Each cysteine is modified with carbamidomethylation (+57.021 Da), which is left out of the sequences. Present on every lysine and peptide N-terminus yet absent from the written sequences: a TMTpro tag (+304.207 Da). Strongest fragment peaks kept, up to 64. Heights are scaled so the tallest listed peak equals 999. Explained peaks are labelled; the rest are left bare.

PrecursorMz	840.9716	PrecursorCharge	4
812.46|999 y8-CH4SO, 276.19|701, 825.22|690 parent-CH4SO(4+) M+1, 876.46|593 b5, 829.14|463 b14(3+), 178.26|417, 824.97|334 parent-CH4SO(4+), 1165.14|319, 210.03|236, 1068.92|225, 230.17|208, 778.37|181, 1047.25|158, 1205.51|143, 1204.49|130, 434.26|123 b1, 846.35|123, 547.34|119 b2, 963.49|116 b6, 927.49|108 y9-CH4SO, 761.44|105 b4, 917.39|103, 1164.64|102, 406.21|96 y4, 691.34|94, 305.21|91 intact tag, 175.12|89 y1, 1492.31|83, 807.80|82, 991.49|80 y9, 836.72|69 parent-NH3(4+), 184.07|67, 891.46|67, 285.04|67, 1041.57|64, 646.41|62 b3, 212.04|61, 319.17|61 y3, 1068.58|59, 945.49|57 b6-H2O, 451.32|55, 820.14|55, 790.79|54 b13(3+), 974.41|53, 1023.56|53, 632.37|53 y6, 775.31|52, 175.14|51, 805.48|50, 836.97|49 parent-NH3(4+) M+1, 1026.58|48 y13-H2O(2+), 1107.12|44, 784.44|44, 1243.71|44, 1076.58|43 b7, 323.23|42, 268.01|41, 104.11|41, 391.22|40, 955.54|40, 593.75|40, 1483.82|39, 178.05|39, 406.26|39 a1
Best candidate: ELVDDSITNVKKDDPM(+15.99)LLSSGR (near certain)
Modifications: oxidation on M16 | Theoretical neutral mass: 3359.8428 Da | Error: +4.3 ppm | Bond coverage: 13 of 21 | Protein: Protein-L-isoaspartate(D-aspartate) O-methyltransferase (Pcmt1, P23506) | Taxon: Mus musculus

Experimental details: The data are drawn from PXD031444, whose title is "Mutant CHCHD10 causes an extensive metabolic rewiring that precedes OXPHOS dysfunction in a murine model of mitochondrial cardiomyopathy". The specimen is from Mus musculus. Sample conditions: material: heart. Protease for the digest: trypsin. Fragmentation was carried out by HCD, with Orbitrap Fusion Lumos as the instrument.